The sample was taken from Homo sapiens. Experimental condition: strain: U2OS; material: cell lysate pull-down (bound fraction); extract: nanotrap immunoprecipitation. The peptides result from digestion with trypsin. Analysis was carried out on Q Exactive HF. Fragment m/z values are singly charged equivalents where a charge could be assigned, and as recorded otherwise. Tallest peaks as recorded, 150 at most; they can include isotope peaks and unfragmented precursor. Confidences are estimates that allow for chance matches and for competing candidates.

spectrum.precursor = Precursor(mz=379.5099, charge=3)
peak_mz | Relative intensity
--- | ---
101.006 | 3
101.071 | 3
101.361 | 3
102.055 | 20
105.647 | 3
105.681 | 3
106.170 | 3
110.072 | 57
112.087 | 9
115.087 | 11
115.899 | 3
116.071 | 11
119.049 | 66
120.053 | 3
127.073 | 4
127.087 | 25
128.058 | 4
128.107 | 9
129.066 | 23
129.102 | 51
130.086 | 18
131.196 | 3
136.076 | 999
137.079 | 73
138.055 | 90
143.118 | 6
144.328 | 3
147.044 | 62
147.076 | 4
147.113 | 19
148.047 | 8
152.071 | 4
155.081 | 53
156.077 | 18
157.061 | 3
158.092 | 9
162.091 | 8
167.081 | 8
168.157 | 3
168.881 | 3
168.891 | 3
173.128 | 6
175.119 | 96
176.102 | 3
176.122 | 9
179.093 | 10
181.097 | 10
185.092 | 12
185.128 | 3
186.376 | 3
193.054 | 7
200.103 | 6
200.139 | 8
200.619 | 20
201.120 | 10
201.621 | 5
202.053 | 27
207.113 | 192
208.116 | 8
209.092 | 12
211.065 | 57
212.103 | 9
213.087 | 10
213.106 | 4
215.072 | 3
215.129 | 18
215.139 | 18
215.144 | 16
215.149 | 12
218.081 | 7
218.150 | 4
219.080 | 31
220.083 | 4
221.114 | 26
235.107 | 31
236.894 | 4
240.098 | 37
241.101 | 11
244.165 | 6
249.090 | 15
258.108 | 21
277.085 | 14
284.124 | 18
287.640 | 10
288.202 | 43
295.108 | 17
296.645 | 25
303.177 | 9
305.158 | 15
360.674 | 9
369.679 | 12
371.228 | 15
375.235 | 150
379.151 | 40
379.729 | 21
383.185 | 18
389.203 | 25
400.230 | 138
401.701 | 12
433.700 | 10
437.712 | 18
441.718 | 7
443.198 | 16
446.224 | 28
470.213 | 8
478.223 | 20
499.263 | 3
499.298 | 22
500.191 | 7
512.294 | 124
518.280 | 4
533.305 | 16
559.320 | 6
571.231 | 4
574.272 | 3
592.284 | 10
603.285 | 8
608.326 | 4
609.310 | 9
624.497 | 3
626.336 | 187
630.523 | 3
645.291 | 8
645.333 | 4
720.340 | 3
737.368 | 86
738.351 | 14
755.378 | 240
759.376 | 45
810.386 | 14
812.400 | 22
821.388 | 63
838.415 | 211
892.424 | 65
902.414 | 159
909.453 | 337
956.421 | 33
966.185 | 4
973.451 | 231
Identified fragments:
175.12  y1
288.20  y2
375.24  y3
512.29  y4
626.34  y5
755.38  y6
902.41  y7
973.45  y8
235.11  b2
158.09  y1-NH3
608.33  y5-H2O
609.31  y5-NH3
305.16  y5-NH3++
737.37  y6-H2O
738.35  y6-NH3
369.68  y6-NH3++
838.42  y7-CH4SO
443.20  y7-NH3++
909.45  y8-CH4SO
956.42  y8-NH3
478.22  y8-H2O++
207.11  a2
219.08  AM(ox) internal
249.09  M(ox)E-CO internal
277.09  M(ox)E internal
102.06  E immonium
110.07  H immonium
112.09  R-NH3 immonium
136.08  Y immonium
137.08  Y immonium 13C
176.12  y1 13C
208.12  a2 13C
220.08  AM(ox) internal 13C
Proposed peptide: YAM(ox)ENHSLR
Confidence in the match: 0.99
Other possibilities: none in contention
Precursor mass error: -0.2 ppm
Explained intensity: 67%
Bonds covered: 8 of 8
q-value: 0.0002
From protein: Kinesin-like protein KIF15 (KIF15, Q9NS87)
Location: 513-521
Protein's organism: Homo sapiens